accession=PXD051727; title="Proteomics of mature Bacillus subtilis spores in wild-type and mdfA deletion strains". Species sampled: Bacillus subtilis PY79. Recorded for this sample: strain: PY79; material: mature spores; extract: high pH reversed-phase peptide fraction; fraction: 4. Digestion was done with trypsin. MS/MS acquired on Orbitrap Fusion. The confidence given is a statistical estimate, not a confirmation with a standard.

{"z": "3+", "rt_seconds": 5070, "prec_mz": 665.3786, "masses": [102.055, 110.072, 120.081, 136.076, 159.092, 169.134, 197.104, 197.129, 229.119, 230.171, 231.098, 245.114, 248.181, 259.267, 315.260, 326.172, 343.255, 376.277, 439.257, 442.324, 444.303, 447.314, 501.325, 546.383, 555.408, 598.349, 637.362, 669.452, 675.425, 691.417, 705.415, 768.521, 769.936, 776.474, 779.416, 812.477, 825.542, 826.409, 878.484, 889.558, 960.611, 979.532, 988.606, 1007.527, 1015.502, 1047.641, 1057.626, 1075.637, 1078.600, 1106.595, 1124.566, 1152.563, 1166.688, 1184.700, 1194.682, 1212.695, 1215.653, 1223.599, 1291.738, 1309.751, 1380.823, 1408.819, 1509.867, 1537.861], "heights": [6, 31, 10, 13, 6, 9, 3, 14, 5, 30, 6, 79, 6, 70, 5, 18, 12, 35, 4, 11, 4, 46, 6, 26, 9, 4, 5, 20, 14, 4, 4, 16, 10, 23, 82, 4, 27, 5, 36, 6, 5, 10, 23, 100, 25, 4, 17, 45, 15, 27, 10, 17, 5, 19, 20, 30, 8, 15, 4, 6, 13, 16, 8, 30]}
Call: (tmt)-LVLNVGYSHPVEIVPE, almost certain, 99%
PTMs: a TMT 6/10/11-plex tag on the N-terminus; Chemical formula: C90[13C]4H149N20[15N]O26; Calculated monoisotopic mass: 1993.1087 Da; Matched intensity: 44%; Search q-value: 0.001; Source protein: Large ribosomal subunit protein uL6 (rplF, P46898); Location: 104-119; Order not fixed by the main ion series: I13-V14, P15-E16
Ion assignments:
y2	245.114
b8	1075.637
Imm-H	110.072
b9	1212.695
whole tag	230.171
b12	1537.861
b6	825.542
b7	988.606
b4	669.452
b9-H2O	1194.682
a9	1184.700
y3-H2O	326.172
b8-H2O	1057.626
b5	768.521
b11	1408.819
Imm-Y	136.076
a11	1380.823
b1	343.255
b2	442.324
b3	555.408
a12	1509.867
Imm-E	102.055
b10	1309.751
a7	960.611
a1	315.260
a8	1047.641
b10-H2O	1291.738
y4-H2O	439.257